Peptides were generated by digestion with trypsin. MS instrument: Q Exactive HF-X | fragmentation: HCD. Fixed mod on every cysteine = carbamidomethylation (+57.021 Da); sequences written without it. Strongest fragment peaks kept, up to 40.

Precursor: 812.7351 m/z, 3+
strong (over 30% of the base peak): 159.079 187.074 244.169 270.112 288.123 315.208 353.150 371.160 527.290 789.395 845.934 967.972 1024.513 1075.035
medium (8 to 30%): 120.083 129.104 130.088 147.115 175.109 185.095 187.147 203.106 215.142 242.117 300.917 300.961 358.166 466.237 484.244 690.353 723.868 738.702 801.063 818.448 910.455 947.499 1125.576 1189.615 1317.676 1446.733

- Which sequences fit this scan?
  DATTLDELMEQLEEKYPDAPK
Match probability: 99%
Other candidates: none

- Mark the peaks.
  129.104 = y1-H2O, 130.088 = y1-NH3, 147.115 = y1, 159.079 = a2, 175.109 = internal TT-CO, 185.095 = internal TT-H2O, 187.074 = b2, 187.147 = internal TL-CO, 203.106 = internal TT, 215.142 = internal TL, 244.169 = y2, 270.112 = b3-H2O, 288.123 = b3, 315.208 = y3, 358.166 = internal LDE, 371.160 = b4-H2O, 484.244 = b5-H2O, 527.290 = y5, 690.353 = y6, 723.868 = y12²⁺, 789.395 = y13²⁺, 818.448 = y7, 845.934 = y14²⁺, 910.455 = y15²⁺, 947.499 = y8, 967.972 = y16²⁺, 1024.513 = y17²⁺, 1075.035 = y18²⁺, 1125.576 = y19²⁺, 1189.615 = y10, 1317.676 = y11, 1446.733 = y12

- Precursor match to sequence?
  Error in ppm: +17.3 (calculated m/z 812.7211).